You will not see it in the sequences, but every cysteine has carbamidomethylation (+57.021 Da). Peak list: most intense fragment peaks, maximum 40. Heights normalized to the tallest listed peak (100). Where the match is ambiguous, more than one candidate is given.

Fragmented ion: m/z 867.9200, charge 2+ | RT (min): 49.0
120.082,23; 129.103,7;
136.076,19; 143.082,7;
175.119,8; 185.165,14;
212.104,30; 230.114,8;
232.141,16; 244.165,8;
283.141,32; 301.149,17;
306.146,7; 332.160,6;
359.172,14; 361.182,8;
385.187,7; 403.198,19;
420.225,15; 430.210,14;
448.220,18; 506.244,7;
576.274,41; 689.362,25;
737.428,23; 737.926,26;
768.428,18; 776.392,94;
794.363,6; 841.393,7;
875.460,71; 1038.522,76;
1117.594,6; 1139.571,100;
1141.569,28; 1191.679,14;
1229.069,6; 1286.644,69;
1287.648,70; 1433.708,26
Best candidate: AASAFFTYVSLSQEGR picked at isotope +1 - 90%
Modifications: none; Formula: C78H116N20O25; Share of listed intensity explained: 79%; From protein: Cytosolic acyl coenzyme A thioester hydrolase (ACOT7, O00154); Order taken from the database: S12-Q13
Interpreted peaks: Imm-F = 120.082, Imm-Y = 136.076, b2 = 143.082, y1 = 175.119, b3-H2O = 212.104, b3 = 230.114, y2 = 232.141, b4-H2O = 283.141, b4 = 301.149, int(SAF) = 306.146, y3 = 361.182, a5 = 420.225, b5-H2O = 430.210, b5 = 448.220, y5 = 576.274, y6 = 689.362, y7 = 776.392, b8-H2O = 841.393, y8 = 875.460, y9 = 1038.522, y10 = 1139.571, y11 = 1286.644, y11 iso1 = 1287.648, y12 = 1433.708

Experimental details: Taxonomy: Homo sapiens. The proteins underwent trypsin digestion. Fragmentation was carried out by HCD.